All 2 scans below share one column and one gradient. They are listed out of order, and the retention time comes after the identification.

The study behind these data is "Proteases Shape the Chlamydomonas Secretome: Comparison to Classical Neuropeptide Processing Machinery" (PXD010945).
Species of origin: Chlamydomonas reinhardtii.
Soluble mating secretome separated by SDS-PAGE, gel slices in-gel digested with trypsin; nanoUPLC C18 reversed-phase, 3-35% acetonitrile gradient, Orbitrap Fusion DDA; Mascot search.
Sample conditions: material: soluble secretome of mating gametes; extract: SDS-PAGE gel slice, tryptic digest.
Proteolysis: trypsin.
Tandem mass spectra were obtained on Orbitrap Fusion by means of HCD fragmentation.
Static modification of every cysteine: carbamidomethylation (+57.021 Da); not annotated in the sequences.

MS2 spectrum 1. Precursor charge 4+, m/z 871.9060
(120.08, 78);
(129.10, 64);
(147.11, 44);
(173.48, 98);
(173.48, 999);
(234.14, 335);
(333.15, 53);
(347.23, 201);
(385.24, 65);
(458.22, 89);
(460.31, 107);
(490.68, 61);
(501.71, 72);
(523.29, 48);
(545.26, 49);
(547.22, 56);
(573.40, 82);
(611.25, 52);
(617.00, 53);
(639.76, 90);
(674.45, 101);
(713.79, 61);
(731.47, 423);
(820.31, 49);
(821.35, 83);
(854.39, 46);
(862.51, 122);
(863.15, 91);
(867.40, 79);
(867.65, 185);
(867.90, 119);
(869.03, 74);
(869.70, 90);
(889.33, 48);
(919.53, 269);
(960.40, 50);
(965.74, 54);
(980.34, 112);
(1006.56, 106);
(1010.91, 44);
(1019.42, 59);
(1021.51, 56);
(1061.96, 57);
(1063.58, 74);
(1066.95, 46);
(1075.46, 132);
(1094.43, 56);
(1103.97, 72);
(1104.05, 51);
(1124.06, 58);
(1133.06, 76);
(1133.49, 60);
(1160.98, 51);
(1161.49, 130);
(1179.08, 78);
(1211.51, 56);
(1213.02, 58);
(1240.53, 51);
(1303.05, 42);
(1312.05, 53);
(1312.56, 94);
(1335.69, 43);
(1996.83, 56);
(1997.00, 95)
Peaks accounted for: 147.11 [y1 +K], 234.14 [y2 +S], 347.23 [y3 +I], 460.31 [y4 +L], 573.40 [y5 +L], 674.45 [y6 +T], 731.47 [y7 +G], 862.51 [y8 +M], 919.53 [y9 +G], 1006.56 [y10 +S], 1063.58 [y11 +G], 1335.69 [y15], 1104.05 [y22(2+)], 458.22 [b4], 545.26 [b5 +S], 820.31 [b7 +CD], 980.34 [b8 +C], 490.68 [b8(2+)], 547.22 [b9(2+) +L], 611.25 [b10(2+) +Q], 639.76 [b11(2+) +G], 1075.46 [b18(2+)], 1103.97 [b19(2+) +G], 1160.98 [b21(2+) +GG], 1211.51 [b22(2+) +T], 1312.05 [b25(2+) +GSG], 129.10 [y1-H2O], 523.29 [y11-H2O(2+)], 1021.51 [y21-H2O(2+)], 1124.06 [y23-NH3(2+)], 1066.95 [b18-NH3(2+)], 1303.05 [b25-H2O(2+)], 867.40 [prec-H2O(4+)], 867.65 [prec-NH3(4+)], 333.15 [internal-QGF], 385.24 [internal-GTLL], 120.08 [imm(F)], 867.90 [prec-NH3(4+) iso1], 1161.49 [b21(2+) iso1], 1312.56 [b25(2+) iso1]
Proposed sequence: KEAESCDCLQGFQVCHSLGGGTGSGMGTLLISK
Assignment confidence: secure
tR = 96.9 min

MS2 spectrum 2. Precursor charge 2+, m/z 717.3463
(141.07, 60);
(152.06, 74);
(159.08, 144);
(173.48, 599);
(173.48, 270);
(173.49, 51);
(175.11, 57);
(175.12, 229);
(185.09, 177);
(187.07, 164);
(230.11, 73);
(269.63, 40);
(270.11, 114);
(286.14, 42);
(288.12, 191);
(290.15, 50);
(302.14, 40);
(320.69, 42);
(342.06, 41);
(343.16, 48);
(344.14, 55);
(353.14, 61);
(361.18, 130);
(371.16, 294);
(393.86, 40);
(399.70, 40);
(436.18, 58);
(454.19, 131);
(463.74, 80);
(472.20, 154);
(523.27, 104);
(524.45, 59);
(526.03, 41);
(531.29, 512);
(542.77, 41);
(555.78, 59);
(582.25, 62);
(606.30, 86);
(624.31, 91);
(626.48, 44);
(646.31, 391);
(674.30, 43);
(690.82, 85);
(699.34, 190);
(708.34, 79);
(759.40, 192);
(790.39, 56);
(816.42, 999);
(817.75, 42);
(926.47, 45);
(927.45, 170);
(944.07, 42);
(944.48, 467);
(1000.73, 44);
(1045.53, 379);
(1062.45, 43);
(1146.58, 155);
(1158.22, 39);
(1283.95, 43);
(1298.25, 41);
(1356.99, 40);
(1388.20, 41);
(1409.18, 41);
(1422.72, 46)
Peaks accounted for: 175.12 [y1 +R], 290.15 [y2 +D], 361.18 [y3 +A], 531.29 [y5 +GL], 646.31 [y6 +D], 759.40 [y7 +L], 816.42 [y8 +G], 944.48 [y9 +Q], 1045.53 [y10 +T], 523.27 [y10(2+)], 1146.58 [y11 +T], 624.31 [y12(2+) +T], 187.07 [b2 +GE], 288.12 [b3 +T], 399.70 [y8-H2O(2+)], 926.47 [y9-H2O], 927.45 [y9-NH3], 463.74 [y9-H2O(2+)], 270.11 [b3-H2O], 371.16 [b4-H2O], 472.20 [b5-H2O], 159.08 [a2], 708.34 [prec-H2O(2+)], 230.11 [internal-TQ], 286.14 [internal-GLD], 343.16 [internal-GLDG]
Proposed sequence: GETTTQGLDGLADR
Assignment confidence: secure
tR = 57.0 min